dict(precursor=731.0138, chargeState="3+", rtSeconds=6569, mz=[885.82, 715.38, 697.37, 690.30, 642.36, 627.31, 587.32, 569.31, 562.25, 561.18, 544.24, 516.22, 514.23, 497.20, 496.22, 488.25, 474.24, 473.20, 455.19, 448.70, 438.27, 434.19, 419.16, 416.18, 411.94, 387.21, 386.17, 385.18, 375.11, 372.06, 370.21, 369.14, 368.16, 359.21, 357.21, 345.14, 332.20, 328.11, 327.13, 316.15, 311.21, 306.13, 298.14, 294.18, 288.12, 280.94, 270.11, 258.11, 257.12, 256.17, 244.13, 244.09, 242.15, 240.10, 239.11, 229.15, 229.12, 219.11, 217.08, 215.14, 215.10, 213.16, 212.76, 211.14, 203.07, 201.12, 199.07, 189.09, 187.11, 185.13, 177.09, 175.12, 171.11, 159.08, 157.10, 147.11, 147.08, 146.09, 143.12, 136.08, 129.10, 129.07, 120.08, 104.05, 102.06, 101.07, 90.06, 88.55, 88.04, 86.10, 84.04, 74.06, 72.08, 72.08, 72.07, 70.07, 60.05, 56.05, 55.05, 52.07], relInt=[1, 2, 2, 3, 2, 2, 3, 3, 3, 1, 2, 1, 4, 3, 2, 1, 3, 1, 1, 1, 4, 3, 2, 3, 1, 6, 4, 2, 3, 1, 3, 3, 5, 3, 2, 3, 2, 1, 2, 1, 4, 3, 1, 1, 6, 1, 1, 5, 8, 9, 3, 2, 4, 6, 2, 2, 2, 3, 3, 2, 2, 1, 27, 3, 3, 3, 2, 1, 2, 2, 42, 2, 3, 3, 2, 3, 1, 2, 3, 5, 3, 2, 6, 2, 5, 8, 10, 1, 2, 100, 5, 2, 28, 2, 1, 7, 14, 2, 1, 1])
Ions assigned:
y1: 90.06
y2: 177.09
y3: 306.13
y4: 434.19
y5: 562.25
y6: 690.30
b2: 157.10
b3: 256.17
b4: 387.21
b5: 474.24
b6: 587.32
b7: 715.38
y2-H2O: 159.08
y3-H2O: 288.12
y4-H2O: 416.18
y5-H2O: 544.24
b6-H2O: 569.31
b7-H2O: 697.37
a2: 129.10
a4: 359.21
int. AG: 129.07
int. ES-CO: 189.09
int. ES-H2O: 199.07
int. SI: 201.12
int. DS: 203.07
int. ES: 217.08
int. DL: 229.12
int. QE-H2O: 240.10
int. IQ: 242.15
int. QD: 244.09
int. QQ: 257.12
int. QE: 258.11
int. SDL-H2O: 298.14
int. SDL: 316.15
int. QES-H2O: 327.13
int. QES: 345.14
int. QQE-H2O: 368.16
int. LQQ: 370.21
int. GDSD: 375.11
int. QQQ: 385.18
int. QQE: 386.17
int. QQES: 473.20
int. QQQE: 514.23
imm(S): 60.05
imm(V): 72.08
imm(E-H2O): 84.04
imm(L/I): 86.10
imm(D): 88.04
imm(Q): 101.07
imm(E): 102.06
imm(M): 104.05
Possible identities:
#1 VGVMSIQDAGDSDLLQQQESA | 99%
Mods: none
Theoretical neutral mass: 2190.0110 Da
Intensity explained: 73%
From protein: Large subunit ribosomal protein L30e (CNAG_00232, J9VG91)
Residues: 93-113
Species: Cryptococcus neoformans
Neutral mass: 2190.020 Da
Order not shown by the fragments: V1-G2, D8-L15

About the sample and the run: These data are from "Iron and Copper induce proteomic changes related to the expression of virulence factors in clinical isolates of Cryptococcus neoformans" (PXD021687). The sample was sourced from Cryptococcus neoformans VNI. The proteins were cleaved with trypsin. Spectra were acquired on Q Exactive HF.